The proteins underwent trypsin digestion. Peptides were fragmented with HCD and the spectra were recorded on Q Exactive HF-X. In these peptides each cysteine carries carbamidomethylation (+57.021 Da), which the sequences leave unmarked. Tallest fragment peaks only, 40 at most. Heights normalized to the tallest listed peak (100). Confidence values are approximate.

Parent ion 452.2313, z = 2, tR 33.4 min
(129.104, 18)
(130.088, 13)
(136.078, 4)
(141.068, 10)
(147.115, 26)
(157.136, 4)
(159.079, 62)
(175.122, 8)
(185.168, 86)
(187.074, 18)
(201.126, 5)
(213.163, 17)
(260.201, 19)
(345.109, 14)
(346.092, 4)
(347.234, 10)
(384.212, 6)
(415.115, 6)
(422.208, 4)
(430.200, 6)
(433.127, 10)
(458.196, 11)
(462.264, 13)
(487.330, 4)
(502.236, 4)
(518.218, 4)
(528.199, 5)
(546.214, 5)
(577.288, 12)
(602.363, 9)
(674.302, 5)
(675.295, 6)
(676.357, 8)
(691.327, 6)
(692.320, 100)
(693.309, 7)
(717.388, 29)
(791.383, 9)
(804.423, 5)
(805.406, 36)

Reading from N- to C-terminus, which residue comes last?
K, lysine.

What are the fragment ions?
147.115 y1, 260.201 y2, 487.330 y4, 602.363 y5, 717.388 y6, 187.074 b2, 129.104 y1-18, 130.088 y1-17, 159.079 a2, 345.109 internal DDN, 458.196 internal DDNI

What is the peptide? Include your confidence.
DADDNIIK
Conf.: 0.99

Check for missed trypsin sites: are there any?
There are none.